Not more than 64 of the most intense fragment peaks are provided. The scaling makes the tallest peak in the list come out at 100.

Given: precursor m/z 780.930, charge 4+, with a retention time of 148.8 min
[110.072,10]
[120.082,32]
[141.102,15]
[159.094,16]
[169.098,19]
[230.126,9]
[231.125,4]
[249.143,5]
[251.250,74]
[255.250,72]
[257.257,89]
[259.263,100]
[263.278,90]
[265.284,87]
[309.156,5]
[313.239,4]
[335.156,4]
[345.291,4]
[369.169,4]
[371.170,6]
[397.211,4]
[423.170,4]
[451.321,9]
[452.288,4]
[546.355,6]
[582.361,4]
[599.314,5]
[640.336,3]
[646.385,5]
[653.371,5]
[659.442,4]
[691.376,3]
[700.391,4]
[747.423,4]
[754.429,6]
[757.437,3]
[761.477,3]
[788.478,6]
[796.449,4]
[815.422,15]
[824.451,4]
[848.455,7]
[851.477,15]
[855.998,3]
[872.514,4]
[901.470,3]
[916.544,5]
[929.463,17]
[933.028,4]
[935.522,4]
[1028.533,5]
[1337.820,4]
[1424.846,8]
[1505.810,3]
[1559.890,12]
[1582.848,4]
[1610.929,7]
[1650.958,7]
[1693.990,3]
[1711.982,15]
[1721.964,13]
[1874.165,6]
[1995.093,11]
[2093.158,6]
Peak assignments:
m/z 451.321: y1 +K(tmtpro)
m/z 653.371: y3 +DS
m/z 754.429: y4 +T
m/z 851.477: y5 +P
m/z 546.355: b2 +(tmtpro)-QL
m/z 659.442: b3 +L
m/z 788.478: b4 +E
m/z 916.544: b5 +Q
m/z 1610.929: b8 +FDK(tmtpro)
m/z 1711.982: b9 +T
m/z 1995.093: b11 +PW
m/z 1693.990: b9-H2O
m/z 120.082: imm F
m/z 159.094: imm W
Top candidate: (tmtpro)-QLLEQFDK(tmtpro)TPWQFPTDSK(tmtpro), secure, 99%
Formula: C126[13C]21H225N27[15N]6O40
Explained intensity: 15%
Backbone bonds with an ion: 11 of 17
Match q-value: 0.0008
Residues the ladder does not order: Q1-L2, F6-K8, P10-W11, Q12-F13, D16-S17

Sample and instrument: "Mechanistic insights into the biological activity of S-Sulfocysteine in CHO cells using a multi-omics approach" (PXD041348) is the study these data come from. Organism: Cricetulus griseus. Proteolysis: trypsin. Instrument used: timsTOF Pro.